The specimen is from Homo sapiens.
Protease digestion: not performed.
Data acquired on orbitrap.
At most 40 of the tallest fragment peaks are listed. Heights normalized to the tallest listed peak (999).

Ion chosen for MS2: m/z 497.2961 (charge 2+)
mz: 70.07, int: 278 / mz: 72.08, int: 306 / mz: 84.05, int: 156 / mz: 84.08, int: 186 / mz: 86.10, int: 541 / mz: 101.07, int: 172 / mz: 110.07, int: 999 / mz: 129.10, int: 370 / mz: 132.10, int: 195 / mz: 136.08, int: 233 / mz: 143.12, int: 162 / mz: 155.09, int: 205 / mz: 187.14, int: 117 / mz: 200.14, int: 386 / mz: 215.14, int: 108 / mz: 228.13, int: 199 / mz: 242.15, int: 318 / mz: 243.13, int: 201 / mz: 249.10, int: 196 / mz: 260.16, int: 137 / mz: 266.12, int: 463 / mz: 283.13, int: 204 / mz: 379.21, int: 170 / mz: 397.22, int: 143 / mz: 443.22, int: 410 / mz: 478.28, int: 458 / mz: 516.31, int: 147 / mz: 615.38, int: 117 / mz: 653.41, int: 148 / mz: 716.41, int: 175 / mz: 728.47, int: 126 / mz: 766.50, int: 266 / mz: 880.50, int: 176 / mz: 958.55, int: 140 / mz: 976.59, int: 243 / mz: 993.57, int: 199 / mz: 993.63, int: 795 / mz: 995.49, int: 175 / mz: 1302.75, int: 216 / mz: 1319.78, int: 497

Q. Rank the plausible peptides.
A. HQLVKQQL
Certainty: 99%

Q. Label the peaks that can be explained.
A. {"110.07": "imm(H)", "86.10": "imm(L/I)", "266.12": "b2", "478.28": "b4", "242.15": "y2-H2O", "72.08": "imm(V)", "243.13": "y2-NH3", "249.10": "b2-NH3", "132.10": "y1", "84.08": "imm(K-NH3)", "101.07": "imm(Q)", "379.21": "b3", "84.05": "imm(Q-NH3)", "516.31": "y4", "260.16": "y2", "728.47": "y6", "615.38": "y5"}

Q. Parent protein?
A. Serine/threonine-protein kinase 10 (STK10, O94804), residues 755 to 762.

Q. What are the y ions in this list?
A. y1, y2, y4, y5 and y6.

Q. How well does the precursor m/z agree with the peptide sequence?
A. Theoretical m/z 497.2956; mass error +0.9 ppm.

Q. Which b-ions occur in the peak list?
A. b2, b3 and b4.